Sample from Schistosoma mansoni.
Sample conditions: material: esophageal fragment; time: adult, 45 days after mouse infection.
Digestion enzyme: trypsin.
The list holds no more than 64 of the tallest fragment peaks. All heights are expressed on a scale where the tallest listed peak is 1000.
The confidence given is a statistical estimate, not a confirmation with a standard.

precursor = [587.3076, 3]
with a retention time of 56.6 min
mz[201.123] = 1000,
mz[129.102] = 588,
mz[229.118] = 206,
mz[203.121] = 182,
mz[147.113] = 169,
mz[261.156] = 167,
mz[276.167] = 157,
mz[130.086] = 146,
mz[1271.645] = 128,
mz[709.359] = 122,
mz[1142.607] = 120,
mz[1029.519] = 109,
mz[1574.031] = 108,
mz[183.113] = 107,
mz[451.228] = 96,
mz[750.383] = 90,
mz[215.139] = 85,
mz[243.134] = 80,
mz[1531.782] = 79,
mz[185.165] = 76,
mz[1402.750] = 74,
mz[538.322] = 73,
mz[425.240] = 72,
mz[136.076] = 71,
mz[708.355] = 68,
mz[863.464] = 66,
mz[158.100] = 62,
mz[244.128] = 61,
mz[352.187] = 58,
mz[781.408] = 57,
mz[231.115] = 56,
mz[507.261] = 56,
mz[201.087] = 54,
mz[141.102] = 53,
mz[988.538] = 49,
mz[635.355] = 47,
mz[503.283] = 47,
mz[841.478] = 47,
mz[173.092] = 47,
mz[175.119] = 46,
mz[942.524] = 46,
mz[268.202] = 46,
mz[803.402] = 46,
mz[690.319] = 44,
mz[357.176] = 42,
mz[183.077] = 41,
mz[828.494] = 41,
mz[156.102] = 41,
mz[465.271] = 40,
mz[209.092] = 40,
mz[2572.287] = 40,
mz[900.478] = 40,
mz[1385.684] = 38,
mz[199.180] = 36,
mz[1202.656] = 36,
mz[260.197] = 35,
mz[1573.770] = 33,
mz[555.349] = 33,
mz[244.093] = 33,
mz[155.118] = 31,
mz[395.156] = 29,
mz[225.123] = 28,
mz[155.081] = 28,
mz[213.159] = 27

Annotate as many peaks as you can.
y1-H2O 129.102 | y1-NH3 130.086 | y1 147.113 | a2 201.123 | b2 229.118 | y2-NH3 244.128 | y2 261.156 | LEN internal 357.176 | y4 503.283 | b13++ 750.383 | y8 988.538 | b10 1142.607 | y12 1402.750 | y13 1531.782

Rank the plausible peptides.
DLEAETLLRTDLENK - 0.99

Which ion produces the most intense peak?
m/z 201.123, ion a2, the first 2 residues (DL), charge 1+, minus CO.